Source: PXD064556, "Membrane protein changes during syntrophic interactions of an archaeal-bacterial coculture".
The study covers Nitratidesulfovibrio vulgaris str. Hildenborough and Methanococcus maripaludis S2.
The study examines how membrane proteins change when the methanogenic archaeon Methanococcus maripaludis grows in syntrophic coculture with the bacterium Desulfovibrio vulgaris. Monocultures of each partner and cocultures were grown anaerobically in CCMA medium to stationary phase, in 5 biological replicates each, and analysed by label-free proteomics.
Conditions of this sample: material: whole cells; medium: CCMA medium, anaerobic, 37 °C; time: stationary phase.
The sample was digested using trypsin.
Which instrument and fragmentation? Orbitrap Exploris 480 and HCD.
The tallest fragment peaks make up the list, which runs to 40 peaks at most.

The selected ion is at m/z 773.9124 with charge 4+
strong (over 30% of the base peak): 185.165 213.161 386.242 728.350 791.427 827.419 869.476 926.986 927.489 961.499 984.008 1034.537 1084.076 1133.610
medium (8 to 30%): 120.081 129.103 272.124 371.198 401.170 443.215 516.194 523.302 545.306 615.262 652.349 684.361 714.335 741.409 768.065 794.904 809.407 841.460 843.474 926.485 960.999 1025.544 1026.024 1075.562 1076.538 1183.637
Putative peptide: LVDDLGDVVVTNDGVTILREMSVEHPAAK
How sure: 0.99
PTMs: none; Calculated mass: 3091.5860 Da; Precursor mass error: +11.2 ppm; Explained intensity: 77%; Backbone bonds with an ion: 14 of 28; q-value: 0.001; Cleavage: one end was not made by the enzyme
Assigned peaks: 129.103 = y1-18, 185.165 = a2, 213.161 = b2, 272.124 = int(GDV), 386.242 = y4, 401.170 = int(DDLG), 443.215 = b4, 523.302 = y5, 652.349 = y6, 684.361 = y12(2+), 728.350 = b7, 791.427 = y14(2+), 809.407 = b8-18, 827.419 = b8, 869.476 = y16(2+), 926.485 = b9, 926.986 = y17(2+), 927.489 = y17(2+) isotope, 984.008 = y18(2+), 1026.024 = y19-17(2+), 1034.537 = y19(2+), 1075.562 = y20-17(2+), 1084.076 = y20(2+), 1133.610 = y21(2+)